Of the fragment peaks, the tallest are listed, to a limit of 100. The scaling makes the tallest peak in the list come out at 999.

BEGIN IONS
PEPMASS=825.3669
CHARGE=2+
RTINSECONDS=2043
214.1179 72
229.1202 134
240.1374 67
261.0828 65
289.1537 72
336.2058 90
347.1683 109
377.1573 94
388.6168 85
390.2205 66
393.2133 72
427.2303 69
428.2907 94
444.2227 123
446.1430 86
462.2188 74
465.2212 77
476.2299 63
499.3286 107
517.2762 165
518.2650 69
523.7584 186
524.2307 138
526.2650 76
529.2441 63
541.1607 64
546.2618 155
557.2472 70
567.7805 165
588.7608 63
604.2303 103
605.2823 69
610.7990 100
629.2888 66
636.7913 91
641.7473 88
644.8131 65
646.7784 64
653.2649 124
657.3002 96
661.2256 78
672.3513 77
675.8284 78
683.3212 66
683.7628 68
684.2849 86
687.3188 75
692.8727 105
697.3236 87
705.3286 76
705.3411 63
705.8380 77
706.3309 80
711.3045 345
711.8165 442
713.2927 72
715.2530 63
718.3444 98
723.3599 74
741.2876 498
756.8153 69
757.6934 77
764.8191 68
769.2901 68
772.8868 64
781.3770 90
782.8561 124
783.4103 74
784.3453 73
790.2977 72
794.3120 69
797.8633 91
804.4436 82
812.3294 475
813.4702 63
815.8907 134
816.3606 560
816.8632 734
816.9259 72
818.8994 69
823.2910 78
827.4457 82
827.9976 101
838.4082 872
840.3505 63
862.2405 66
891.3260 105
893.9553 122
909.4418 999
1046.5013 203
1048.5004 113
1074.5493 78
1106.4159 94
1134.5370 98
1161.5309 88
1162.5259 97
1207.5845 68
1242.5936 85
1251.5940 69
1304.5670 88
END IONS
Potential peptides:
#1 EVMEDHAGTYGLGDR | 0.99
Formula: C68H104N20O26S; Monoisotopic mass: 1648.7151 Da; Error: +2.5 ppm; Intensity explained: 45%; Bond coverage: 8 of 14; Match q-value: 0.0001; Protein: Microtubule-associated protein tau (MAPT, P10636); Protein positions: 9-23; Protein's organism: Homo sapiens; Peptide ends: one end was not made by the enzyme; Stretches of unproven order: E1-V2, M3-E4, T9-Y10, G11-L12, G13-R15
Assigned peaks:
347.1683: y3 +GDR
517.2762: y5 +GL
781.3770: y7 +TY
838.4082: y8 +G
909.4418: y9 +A
1046.5013: y10 +H
523.7584: y10^2+
1161.5309: y11 +D
711.3045: y13^2+ +ME
229.1202: b2 +EV
604.2303: b5 +MED
741.2876: b6 +H
812.3294: b7 +A
636.7913: y12-18^2+
794.3120: b7-18
713.2927: a6
816.3606: prec-18^2+
816.8632: prec-17^2+
1162.5259: y11 isotope

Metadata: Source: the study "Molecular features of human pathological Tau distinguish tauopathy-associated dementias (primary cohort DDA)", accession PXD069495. The sample comes from Homo sapiens. Pathological Tau was isolated from post-mortem brains of people with different tauopathies (Alzheimer disease, familial AD, chronic traumatic encephalopathy, corticobasal degeneration, Pick's disease, progressive supranuclear palsy, dementia with Lewy bodies) and healthy controls to map disease-specific post-translational modifications. This subset holds data-dependent acquisition runs of sarkosyl-insoluble Tau fractions from Alzheimer disease and chronic traumatic encephalopathy cases. The proteins underwent trypsin digestion. Instrument = timsTOF Pro.